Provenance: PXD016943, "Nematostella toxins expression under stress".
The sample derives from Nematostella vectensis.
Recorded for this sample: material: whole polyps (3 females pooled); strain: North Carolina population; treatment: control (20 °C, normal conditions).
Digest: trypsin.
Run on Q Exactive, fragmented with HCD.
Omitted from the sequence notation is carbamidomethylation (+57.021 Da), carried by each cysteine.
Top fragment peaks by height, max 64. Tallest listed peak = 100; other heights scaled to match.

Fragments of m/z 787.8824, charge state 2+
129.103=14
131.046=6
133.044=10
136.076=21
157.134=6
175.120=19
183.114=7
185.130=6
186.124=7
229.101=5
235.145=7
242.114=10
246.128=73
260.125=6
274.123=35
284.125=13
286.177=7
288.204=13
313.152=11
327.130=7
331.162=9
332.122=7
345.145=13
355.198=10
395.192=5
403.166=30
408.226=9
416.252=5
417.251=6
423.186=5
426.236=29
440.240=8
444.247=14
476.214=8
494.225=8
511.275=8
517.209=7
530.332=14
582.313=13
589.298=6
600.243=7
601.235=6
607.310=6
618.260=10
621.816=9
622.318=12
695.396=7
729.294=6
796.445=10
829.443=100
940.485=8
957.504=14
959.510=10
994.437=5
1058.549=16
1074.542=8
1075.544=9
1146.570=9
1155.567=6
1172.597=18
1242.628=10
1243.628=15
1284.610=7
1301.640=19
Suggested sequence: CLENTQPSDIEIR 99%
PTMs: only the fixed ones | Chemical formula: C64H107N19O25S | Precursor mass error: +6.1 ppm | Cleavages seen: 9 of 12 | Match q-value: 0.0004 | Protein match: Peptidase S1 domain-containing protein (NEMVEDRAFT_v1g227960, A7RGS8) | Location: 74-86 | Species: Nematostella vectensis | Cleavage: one end was not made by the enzyme
Fragment ions:
  133.044 a1
  175.120 y1
  246.128 a2
  274.123 b2
  288.204 y2
  313.152 internal QPS
  327.130 internal ENT-H2O
  345.145 internal ENT
  403.166 b3
  417.251 y3
  517.209 b4
  530.332 y4
  600.243 b5-H2O
  601.235 b5-NH3
  618.260 b5
  729.294 b6-NH3
  829.443 y7
  940.485 y8-NH3
  957.504 y8
  1058.549 y9
  1155.567 y10-NH3
  1172.597 y10
  1284.610 y11-NH3
  1301.640 y11